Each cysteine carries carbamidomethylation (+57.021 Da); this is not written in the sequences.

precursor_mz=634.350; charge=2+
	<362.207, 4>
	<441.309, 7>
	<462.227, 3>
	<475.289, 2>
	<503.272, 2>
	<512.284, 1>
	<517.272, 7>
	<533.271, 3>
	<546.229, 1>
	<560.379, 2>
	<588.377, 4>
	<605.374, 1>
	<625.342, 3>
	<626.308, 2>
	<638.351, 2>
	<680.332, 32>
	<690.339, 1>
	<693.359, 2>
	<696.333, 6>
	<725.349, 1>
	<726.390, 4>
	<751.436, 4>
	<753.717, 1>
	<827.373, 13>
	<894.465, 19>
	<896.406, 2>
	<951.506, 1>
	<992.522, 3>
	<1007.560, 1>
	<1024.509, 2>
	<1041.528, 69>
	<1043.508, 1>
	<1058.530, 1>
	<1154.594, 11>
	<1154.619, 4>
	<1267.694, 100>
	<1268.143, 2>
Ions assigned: 517.272 is y(5) | 680.332 is y(6) | 894.465 is y(7) | 1041.528 is y(8) | 1154.619 is y(9) | 588.377 is b(4) | 751.436 is b(5) | 951.506 is b(7) | 1024.509 is y(8)-NH3 | 503.272 is b(8)-NH3++ | 560.379 is a(4) | 625.342 is precursor-H2O++ | 1267.694 is precursor | 362.207 is int FK(+86.04) | 475.289 is int LFK(+86.04) | 638.351 is int LFK(+86.04)Y
Ranked matches:
1. LLFK(+86.04)YAEAAR (90%)
Mods: hydroxyisobutyrylation on K4; Formula: C60H94N14O16; Calculated mass: 1266.6972 Da; Intensity explained: 79%; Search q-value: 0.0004; Source protein: mRNA (2'-O-methyladenosine-N(6)-)-methyltransferase (Pcif1, P59114); Location: 286-295; Species: Mus musculus; Order not fixed by the main ion series: A6-E7, A8-R10

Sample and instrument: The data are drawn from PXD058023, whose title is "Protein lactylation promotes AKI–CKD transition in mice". The biological source of the sample is Mus musculus. Conditions of this sample: material: kidney. Digestion: trypsin. Instrument: timsTOF Pro. Multiply charged fragments may be listed at their singly charged m/z, since the data were charge-deconvoluted.